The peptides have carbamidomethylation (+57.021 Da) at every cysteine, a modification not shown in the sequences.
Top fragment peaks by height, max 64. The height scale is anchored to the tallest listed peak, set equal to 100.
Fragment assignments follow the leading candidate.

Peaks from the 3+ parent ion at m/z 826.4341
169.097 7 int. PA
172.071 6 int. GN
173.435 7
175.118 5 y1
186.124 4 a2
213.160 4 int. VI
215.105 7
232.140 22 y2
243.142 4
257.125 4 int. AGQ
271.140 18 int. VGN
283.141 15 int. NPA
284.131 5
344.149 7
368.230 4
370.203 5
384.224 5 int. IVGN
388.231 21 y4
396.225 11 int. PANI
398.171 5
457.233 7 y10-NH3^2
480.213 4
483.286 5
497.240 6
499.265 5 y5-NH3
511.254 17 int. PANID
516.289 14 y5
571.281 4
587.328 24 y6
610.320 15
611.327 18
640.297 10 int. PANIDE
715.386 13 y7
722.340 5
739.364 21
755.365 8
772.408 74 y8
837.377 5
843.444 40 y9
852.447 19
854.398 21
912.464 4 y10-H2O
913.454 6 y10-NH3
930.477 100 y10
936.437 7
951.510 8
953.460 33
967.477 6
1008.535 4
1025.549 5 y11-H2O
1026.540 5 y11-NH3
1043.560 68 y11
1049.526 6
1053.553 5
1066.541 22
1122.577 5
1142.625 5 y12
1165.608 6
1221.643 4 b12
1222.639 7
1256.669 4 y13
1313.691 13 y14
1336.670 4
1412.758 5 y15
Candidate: VNPANIDEVIVGNVLSAGQAQGVGR
ID confidence: 90%
Runners-up: none close
Mods: none
Chemical formula: C105H177N33O36
Precursor mass error: -9.2 ppm
Explained intensity: 65%
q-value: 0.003
Protein match: Acetyl-CoA C-acetyltransferase (HMPREF3221_00011, A0A133PG01)
Precursor neutral mass: 2476.280 Da
Residues whose order the peaks leave open: V1-I10, G22-V23

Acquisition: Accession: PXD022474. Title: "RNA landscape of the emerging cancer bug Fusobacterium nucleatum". Sample source (organism): Fusobacterium nucleatum subsp. nucleatum ATCC 23726. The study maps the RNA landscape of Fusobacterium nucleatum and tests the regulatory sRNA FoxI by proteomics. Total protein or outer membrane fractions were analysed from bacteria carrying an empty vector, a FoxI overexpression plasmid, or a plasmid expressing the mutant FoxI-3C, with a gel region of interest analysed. Conditions of this sample: strain: ATCC 23726. The sample was digested using trypsin. MS instrument: Orbitrap Fusion | fragmentation: HCD.